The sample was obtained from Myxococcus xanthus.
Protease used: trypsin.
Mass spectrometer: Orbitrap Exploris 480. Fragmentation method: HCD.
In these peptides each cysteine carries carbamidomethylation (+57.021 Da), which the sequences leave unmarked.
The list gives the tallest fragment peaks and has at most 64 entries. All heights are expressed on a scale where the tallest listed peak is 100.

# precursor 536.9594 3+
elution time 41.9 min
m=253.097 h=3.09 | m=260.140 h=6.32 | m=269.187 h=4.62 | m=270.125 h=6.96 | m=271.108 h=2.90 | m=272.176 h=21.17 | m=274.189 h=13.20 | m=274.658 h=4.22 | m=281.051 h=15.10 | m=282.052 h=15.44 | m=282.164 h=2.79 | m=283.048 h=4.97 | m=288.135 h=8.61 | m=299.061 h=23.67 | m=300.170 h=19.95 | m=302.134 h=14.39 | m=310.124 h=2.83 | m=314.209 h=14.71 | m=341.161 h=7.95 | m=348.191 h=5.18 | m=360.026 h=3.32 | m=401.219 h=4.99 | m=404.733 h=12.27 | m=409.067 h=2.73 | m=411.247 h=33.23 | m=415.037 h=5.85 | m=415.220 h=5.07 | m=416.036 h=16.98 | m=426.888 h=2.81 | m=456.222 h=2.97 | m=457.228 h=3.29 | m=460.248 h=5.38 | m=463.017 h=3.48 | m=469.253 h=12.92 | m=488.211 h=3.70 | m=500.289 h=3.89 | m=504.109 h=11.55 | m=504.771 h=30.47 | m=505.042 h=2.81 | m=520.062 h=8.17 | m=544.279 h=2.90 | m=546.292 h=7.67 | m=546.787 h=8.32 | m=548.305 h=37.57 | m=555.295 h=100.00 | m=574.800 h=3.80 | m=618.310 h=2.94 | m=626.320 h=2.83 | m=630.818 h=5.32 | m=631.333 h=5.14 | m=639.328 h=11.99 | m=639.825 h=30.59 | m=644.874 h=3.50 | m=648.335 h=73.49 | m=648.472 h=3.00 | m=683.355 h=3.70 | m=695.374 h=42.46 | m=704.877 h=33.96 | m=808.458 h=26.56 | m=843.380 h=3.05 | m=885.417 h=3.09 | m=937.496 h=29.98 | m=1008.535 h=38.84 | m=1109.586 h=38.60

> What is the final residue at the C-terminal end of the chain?
Arginine, symbol R.

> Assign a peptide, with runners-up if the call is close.
SLLWTAELFHHVR
Posterior probability: 99%

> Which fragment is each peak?
| m/z | ion |
|---|---|
| 274.189 | y2 |
| 411.247 | y3 |
| 548.305 | y4 |
| 274.658 | y4^2+ |
| 695.374 | y5 |
| 348.191 | y5^2+ |
| 808.458 | y6 |
| 404.733 | y6^2+ |
| 937.496 | y7 |
| 469.253 | y7^2+ |
| 1008.535 | y8 |
| 504.771 | y8^2+ |
| 1109.586 | y9 |
| 555.295 | y9^2+ |
| 648.335 | y10^2+ |
| 704.877 | y11^2+ |
| 314.209 | b3 |
| 500.289 | b4 |
| 460.248 | y7-H2O^2+ |
| 546.292 | y9-H2O^2+ |
| 546.787 | y9-NH3^2+ |
| 639.328 | y10-H2O^2+ |
| 639.825 | y10-NH3^2+ |
| 260.140 | int WT-CO |
| 270.125 | int WT-H2O |
| 272.176 | int LW-CO |
| 288.135 | int WT |
| 300.170 | int LW |
| 302.134 | int TAE |
| 401.219 | int LWT |
| 415.220 | int TAEL |
| 488.211 | int WTAE |

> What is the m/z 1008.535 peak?
m/z 1008.535 is labelled y8, which refers to the last 8 residues (AELFHHVR), charge 1+.